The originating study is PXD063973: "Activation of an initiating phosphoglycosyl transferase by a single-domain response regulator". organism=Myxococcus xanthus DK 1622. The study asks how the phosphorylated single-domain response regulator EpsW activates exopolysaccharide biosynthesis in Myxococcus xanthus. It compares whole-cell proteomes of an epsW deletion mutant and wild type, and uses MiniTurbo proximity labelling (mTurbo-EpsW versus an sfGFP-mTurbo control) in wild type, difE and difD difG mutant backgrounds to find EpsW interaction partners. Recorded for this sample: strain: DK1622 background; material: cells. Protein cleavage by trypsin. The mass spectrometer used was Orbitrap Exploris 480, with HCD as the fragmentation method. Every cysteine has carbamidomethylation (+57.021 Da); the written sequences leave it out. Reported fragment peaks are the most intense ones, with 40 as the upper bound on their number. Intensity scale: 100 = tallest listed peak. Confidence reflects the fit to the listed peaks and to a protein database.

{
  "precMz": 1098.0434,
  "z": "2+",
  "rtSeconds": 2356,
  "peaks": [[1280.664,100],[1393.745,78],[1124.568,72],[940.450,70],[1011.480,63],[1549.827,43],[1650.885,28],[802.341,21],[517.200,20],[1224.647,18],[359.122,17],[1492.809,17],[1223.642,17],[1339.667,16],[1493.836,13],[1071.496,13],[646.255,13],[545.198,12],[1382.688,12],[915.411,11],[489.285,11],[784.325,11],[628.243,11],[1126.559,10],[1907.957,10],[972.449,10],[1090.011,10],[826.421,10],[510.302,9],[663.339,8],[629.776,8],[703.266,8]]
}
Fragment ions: y5 at 489.285 | y7 +SS at 663.339 | y8 +Y at 826.421 | y10 +GG at 940.450 | y11 +A at 1011.480 | y12 +I at 1124.568 | y13 +V at 1223.642 | y14 +G at 1280.664 | y15 +L at 1393.745 | y16 +V at 1492.809 | y17 +G at 1549.827 | y18 +T at 1650.885 | b4 at 359.122 | b5 +W at 545.198 | b6 +T at 646.255 | b7 +G at 703.266 | b8 +V at 802.341 | b9 +L at 915.411 | b10 +G at 972.449 | b11 +V at 1071.496 | b6-18 at 628.243 | b8-18 at 784.325 | y13 isotope at 1224.647
Sequence: GDDAWTGVLGVIAGGYSSGGSIR
Assignment confidence: very high
Lower-ranked matches: none found
PTMs: none
Calculated monoisotopic mass: 2194.0655 Da
Protein's organism: Myxococcus xanthus
Residues the ladder does not order: G1-A4, G19-R23